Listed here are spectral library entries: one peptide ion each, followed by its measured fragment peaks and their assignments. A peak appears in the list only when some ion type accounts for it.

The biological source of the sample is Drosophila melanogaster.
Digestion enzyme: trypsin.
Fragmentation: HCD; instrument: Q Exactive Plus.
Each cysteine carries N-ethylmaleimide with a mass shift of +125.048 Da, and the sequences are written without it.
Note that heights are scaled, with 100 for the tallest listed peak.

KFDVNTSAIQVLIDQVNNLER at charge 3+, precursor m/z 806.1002
175.119 13 y1
199.181 7 int LI-CO
200.139 4 int QV-CO
213.160 4 int VL
227.175 4 int LI
228.134 5 int QV
229.118 3 int ID
242.150 9 int IQ
244.093 5 int DQ
286.151 3 y2-H2O
304.161 13 y2
341.218 4 int IQV
342.202 3 int LID
357.177 4 int IDQ
387.692 3 b7-H2O^2
417.245 8 y3
423.211 10 b8-H2O^2
432.217 5 b8^2
488.759 17 b9^2
490.266 7 b4
531.289 11 y4
543.783 5 b10-H2O^2
544.278 5 b10-NH3^2
552.788 27 b10^2
593.316 10 b11-H2O^2
602.322 31 b11^2
604.310 3 b5
628.305 4 y5-NH3
645.331 57 y5
649.859 3 b12-H2O^2
650.356 3 b12-NH3^2
658.864 8 b12^2
705.356 4 b6
744.400 35 y6
774.377 3 b7-H2O
792.388 5 b7
845.414 4 b8-H2O
855.432 11 y7-NH3
863.425 50 b8
872.458 36 y7
970.457 11 y8-NH3
976.510 29 b9
987.485 100 y8
1082.560 3 y9-H2O
1083.542 8 y9-NH3
1086.550 3 b10-H2O
1087.545 4 b10-NH3
1100.569 71 y9
1104.568 47 b10
1186.615 4 b11-NH3
1196.628 4 y10-NH3
1203.636 35 b11
1213.653 35 y10
1299.699 3 b12-NH3
1312.722 14 y11
1316.721 19 b12
1429.803 3 b13
1440.782 3 y12
Chance of being right: 99%

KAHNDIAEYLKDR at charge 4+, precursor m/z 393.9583
110.072 37 imm. H
136.076 78 imm. Y
173.092 13 int AE-CO
175.119 41 y1
201.087 19 int AE
201.111 6 y3-NH3^2
209.103 17 int AH
217.611 19 b4-NH3^2
230.077 7 int ND
266.166 10 y4^2
275.124 58 b5-NH3^2
283.638 15 b5^2
290.146 26 y2
320.172 13 b3-NH3
331.667 7 b6-NH3^2
337.198 8 b3
347.698 35 y5^2
364.150 8 int AEY
367.185 8 b7-NH3^2
389.702 57 prec-NH3^4
389.953 39 prec-NH3^4 M+1
403.214 20 y6-H2O^2
412.219 21 y6^2
418.241 60 y3
431.707 7 b8-NH3^2
434.216 6 b4-NH3
438.173 7 int AHND
447.738 100 y7^2
458.565 13 y11^3
482.245 22 y12^3
504.280 21 y8^2
531.325 27 y4
549.242 29 b5-NH3
561.792 16 y9^2
566.267 11 b5
618.816 6 y10^2
694.388 36 y5
823.434 13 y6
862.406 9 b8-NH3
894.470 17 y7
Chance of being right: 99%

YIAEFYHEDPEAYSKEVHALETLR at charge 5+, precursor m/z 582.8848
201.087 10 int AE
249.160 100 a2
277.155 32 b2
288.203 17 y2
348.156 3 int AEF
382.136 4 int HED
389.251 6 y3
420.241 6 y7^2
469.774 5 y8^2
482.597 4 y12^3
482.932 4 y12^3 M+1
506.275 9 y13^3
518.294 12 y4
598.344 8 y10^2
631.377 16 y5
641.859 18 y11^2
702.414 18 y6
708.683 12 y18^3
723.392 15 y12^2
758.910 18 y13^2
763.038 6 y19^3
812.061 11 y20^3
823.431 4 y14^2
823.931 4 y14^2 M+1
839.474 11 y7
855.076 4 y21^3
871.960 10 y15^2
878.754 4 y22^3
879.088 8 y22^3 M+1
938.542 5 y8
1067.584 4 y9
Chance of being right: 99%

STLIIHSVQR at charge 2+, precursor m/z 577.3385
84.045 29 imm. Q-NH3
86.097 100 imm. L/I
101.071 14 imm. Q
110.072 28 imm. H
171.077 16 b2-H2O
175.119 45 y1
189.087 39 b2
284.160 29 b3-H2O
302.172 25 b3
626.338 32 y5
739.420 37 y6
852.504 16 y7
Chance of being right: 98%

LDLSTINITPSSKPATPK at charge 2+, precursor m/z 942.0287
130.087 7 y1-NH3
147.113 11 y1
201.124 8 a2
215.140 6 int TI
226.155 7 y2-H2O
228.135 12 int IN
229.119 15 b2
244.166 45 y2
329.183 10 int TIN
342.203 16 b3
400.221 10 int PSSK
417.198 6 int DLST
429.234 8 b4
512.272 36 b5-H2O
513.305 31 y5
530.280 16 b5
615.372 6 a6
625.359 12 b6-H2O
641.402 7 y6
643.367 12 b6
677.393 10 y13^2
727.919 8 y14^2
739.402 11 b7-H2O
740.383 9 b7-NH3
757.410 10 b7
771.431 13 y15^2
827.973 13 y16^2
852.484 7 b8-H2O
870.498 15 b8
912.515 93 y9
933.029 20 prec-H2O^2
971.541 8 b9
995.558 7 y10-H2O
1013.563 100 y10
1126.650 26 y11
1223.669 11 y12-NH3
1240.691 77 y12
1336.749 7 y13-NH3
1353.778 24 y13
1454.826 14 y14
1639.883 7 b16
Chance of being right: 99%

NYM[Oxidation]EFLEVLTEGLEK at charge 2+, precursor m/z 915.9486
129.102 7 y1-H2O
130.086 6 y1-NH3
136.076 22 imm. Y
147.113 13 y1
249.090 6 int M[Oxidation]E-CO
250.119 67 a2
258.145 12 y2-H2O
259.075 7 int M[Oxidation]E-H2O
276.155 16 y2
277.085 40 int M[Oxidation]E
278.114 36 b2
311.106 10 int YM[Oxidation]
361.151 18 b3-CH4SO
389.240 6 y3
407.138 9 b3-H2O
408.121 10 b3-NH3
424.154 28 int M[Oxidation]EF
425.149 50 b3
440.149 12 int YM[Oxidation]E
446.261 50 y4
537.165 9 b4-NH3
554.192 33 b4
557.294 6 y5-H2O
575.304 28 y5
587.217 6 int YM[Oxidation]EF
637.262 6 b5-CH4SO
673.265 9 a5
676.351 66 y6
684.233 8 b5-NH3
701.260 22 b5
789.435 69 y7
797.317 6 b6-NH3
814.344 10 b6
883.945 13 prec-CH4SO^2
888.504 65 y8
943.387 9 b7
999.535 11 y9-H2O
1017.546 100 y9
1042.456 7 b8
1130.630 97 y10
1277.699 69 y11
1388.733 10 y12-H2O
1406.742 55 y12
1489.779 17 y13-CH4SO
1553.777 23 y13
Chance of being right: 99%